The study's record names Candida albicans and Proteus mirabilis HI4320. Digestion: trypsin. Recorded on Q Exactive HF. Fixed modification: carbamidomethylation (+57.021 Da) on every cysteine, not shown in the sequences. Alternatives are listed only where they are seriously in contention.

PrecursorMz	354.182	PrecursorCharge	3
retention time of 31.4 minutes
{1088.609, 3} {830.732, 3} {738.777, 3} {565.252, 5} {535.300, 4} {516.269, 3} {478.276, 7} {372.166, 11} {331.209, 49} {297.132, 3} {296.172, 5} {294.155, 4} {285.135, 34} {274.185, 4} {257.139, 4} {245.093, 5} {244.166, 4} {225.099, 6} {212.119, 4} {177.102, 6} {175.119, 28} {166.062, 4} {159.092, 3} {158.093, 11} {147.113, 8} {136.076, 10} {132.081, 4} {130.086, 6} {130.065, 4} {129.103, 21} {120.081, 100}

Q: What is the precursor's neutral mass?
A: 1059.524 Da, from (m/z − 1.00728) × 3.

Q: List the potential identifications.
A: FHSPGGFGVR 99%

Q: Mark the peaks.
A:
y1	175.119
y2	274.185
y3	331.209
y4	478.276
y5	535.300
b2	285.135
b3	372.166
y1-17	158.093
b6-18	565.252
a2	257.139
internal HS	225.099
immonium F	120.081

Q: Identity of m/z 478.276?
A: The signal at m/z 478.276 is annotated y4: the last 4 residues (FGVR), charge 1+.

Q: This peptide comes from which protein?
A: Biotin carboxylase (accC, B4EX26, Proteus mirabilis), residues 357 to 366.